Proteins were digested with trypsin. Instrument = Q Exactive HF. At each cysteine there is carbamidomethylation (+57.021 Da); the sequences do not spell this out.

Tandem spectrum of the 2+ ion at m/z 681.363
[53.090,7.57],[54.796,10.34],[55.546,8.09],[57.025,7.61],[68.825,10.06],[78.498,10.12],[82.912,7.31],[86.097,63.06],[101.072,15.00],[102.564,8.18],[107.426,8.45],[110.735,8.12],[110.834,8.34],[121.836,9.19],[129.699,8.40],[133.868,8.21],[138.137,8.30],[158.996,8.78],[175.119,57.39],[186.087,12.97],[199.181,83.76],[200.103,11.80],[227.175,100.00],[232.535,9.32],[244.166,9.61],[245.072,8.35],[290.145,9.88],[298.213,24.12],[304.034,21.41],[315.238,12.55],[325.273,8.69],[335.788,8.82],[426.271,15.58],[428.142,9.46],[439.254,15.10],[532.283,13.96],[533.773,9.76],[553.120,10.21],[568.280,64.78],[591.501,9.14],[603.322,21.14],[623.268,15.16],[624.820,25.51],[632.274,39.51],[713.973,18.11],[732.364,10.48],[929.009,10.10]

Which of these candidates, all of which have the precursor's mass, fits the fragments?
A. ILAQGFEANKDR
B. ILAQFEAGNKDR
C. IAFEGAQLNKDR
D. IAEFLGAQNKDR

Best fit: A

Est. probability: 99%
Explained peaks: 175.119: y1 | 290.145: y2 | 532.283: y4 | 603.322: y5 | 732.364: y6 | 568.280: y10²⁺ | 624.820: y11²⁺ | 227.175: b2 | 298.213: b3 | 426.271: b4 | 199.181: a2 | 186.087: int. QG | 200.103: int. AQ | 86.097: imm. L/I | 101.072: imm. Q